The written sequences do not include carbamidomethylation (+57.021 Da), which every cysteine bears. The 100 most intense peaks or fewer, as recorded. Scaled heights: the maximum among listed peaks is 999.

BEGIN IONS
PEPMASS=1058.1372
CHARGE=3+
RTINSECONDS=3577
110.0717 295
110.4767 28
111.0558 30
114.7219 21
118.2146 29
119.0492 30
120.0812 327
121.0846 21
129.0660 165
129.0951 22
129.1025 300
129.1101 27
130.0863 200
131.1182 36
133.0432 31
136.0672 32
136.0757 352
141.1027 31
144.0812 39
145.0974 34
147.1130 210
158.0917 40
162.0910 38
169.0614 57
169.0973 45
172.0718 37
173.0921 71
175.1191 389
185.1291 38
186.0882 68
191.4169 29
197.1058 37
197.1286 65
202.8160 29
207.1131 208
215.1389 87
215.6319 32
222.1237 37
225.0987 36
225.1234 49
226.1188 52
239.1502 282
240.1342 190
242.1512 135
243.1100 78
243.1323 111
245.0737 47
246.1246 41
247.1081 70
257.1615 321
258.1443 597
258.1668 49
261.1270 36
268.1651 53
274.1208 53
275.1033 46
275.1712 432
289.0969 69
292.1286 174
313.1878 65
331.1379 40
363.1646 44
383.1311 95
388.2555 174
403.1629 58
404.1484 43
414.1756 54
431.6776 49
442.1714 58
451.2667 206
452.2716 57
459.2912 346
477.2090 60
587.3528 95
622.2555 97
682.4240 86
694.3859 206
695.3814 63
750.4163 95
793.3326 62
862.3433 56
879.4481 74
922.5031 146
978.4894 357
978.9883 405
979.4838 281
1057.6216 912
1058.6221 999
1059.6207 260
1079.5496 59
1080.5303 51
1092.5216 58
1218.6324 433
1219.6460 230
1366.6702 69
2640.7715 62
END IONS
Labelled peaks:
m/z 110.0717: imm H
m/z 120.0812: imm F
m/z 121.0846: imm F iso1
m/z 129.1025: y_1-H2O+
m/z 130.0863: y_1-NH3+
m/z 133.0432: imm C(cam)
m/z 136.0757: imm Y
m/z 147.1130: y_1+
m/z 172.0718: GGG internal
m/z 186.0882: AGG internal
m/z 240.1342: PAA internal
m/z 243.1100: AGGG internal
m/z 257.1615: y_2-H2O+
m/z 258.1443: y_2-NH3+
m/z 258.1668: y_2-H2O+ iso1
m/z 275.1712: y_2+
m/z 313.1878: QAI internal
m/z 363.1646: YQA internal
m/z 388.2555: y_3+
m/z 459.2912: y_4+
m/z 587.3528: y_5+
m/z 750.4163: y_6+
m/z 879.4481: y_7+
m/z 1079.5496: y_9+
Best candidate: DSHPAAGGGSVLCFGQCQYTAEEYQAIQK
Assignment confidence: highly likely, 90%
Modifications: only the fixed ones; Elemental formula: C135H202N38O47S2; Monoisotopic mass: 3171.4026 Da; Intensity explained: 34%; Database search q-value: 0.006; From protein: DNA repair protein RAD52 homolog (RAD52, P43351); Measured neutral mass: 3171.390 Da; Order not shown by the fragments: D1-T20, A21-E22

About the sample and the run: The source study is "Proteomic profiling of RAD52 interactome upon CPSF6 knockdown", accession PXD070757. Species of origin: Homo sapiens. Conditions of this sample: strain: HEK293T; material: cells; genotype: control shRNA; treatment: RAD52-FLAG bait; extract: anti-FLAG immunoprecipitation. The enzyme used for digestion was trypsin. Note that the data were acquired on Q Exactive with HCD fragmentation.